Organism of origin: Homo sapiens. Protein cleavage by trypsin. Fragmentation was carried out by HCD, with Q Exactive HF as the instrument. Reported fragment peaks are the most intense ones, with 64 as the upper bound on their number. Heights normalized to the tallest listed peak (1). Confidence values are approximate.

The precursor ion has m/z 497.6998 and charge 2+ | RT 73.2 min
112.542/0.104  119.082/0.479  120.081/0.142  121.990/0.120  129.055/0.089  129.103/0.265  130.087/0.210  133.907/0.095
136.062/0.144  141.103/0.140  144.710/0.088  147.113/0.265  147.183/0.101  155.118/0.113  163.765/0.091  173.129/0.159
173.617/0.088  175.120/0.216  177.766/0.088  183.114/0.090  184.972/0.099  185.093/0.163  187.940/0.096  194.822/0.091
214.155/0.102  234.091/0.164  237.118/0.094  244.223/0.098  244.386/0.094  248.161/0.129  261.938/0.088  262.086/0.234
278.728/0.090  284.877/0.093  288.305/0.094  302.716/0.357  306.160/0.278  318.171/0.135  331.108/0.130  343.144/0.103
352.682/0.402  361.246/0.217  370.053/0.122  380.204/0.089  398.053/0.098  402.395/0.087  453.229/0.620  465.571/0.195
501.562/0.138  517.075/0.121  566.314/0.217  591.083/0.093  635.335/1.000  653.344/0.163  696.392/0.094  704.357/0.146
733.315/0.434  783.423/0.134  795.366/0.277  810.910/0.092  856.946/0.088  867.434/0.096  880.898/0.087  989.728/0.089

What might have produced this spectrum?
TC(cam)S(ph)LFMR (very high, 99%)

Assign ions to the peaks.
635.335 y5-H3PO4
453.229 y3
733.315 y5
306.160 y2
795.366 y6-H3PO4
262.086 b2
566.314 y4
175.120 y1
234.091 a2
120.081 imm. F
318.171 y5-H3PO4++
331.108 b3-H3PO4

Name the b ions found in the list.
b2.